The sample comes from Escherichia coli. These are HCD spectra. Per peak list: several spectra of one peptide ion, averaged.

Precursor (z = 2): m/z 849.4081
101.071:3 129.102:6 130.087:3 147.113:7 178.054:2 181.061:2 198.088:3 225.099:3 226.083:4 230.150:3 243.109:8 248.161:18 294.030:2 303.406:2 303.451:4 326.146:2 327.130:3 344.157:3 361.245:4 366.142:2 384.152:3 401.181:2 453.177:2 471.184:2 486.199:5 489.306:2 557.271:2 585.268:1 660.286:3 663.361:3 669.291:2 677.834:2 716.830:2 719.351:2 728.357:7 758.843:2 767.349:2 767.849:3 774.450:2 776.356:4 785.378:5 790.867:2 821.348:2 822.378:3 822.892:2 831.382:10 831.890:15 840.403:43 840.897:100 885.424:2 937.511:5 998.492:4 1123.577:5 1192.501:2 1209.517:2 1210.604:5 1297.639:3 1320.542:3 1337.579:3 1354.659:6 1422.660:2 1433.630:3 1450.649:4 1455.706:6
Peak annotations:
* 101.07 = a1
* 129.10 = y1-H2O
* 130.09 = y1-NH3
* 147.11 = y1
* 225.10 = b2-H2O
* 226.08 = b2-NH3
* 230.15 = y2-H2O
* 243.11 = b2
* 248.16 = y2
* 326.15 = b3-H2O
* 327.13 = b3-NH3
* 344.16 = b3
* 361.25 = y3
* 384.15 = b4-NH3
* 401.18 = b4
* 471.18 = b5-NH3
* 489.31 = y4
* 660.29 = b12-H2O(2+)
* 669.29 = b12(2+)
* 677.83 = y12(2+)
* 716.83 = b13-H2O(2+)
* 719.35 = y13-H2O(2+)
* 728.36 = y13(2+)
* 767.35 = b14-H2O(2+)
* 767.85 = b14-NH3(2+)
* 774.45 = y6
* 776.36 = b14(2+)
* 785.38 = y14(2+)
* 840.40 = precursor-H2O(2+)
* 840.90 = precursor-NH3(2+)
* 937.51 = y7
* 1123.58 = y9
* 1209.52 = b11
* 1210.60 = y10
* 1297.64 = y11
* 1320.54 = b12-NH3
* 1337.58 = b12
* 1354.66 = y12
* 1422.66 = a13
* 1433.63 = b13-NH3
* 1450.65 = b13
* 1455.71 = y13
What it could be:
  QNTGSSGEYREQITK, 0.99
PTMs: none
Chemical formula: C69H112N22O28
Intensity explained: 81%
Cleavages seen: 12 of 14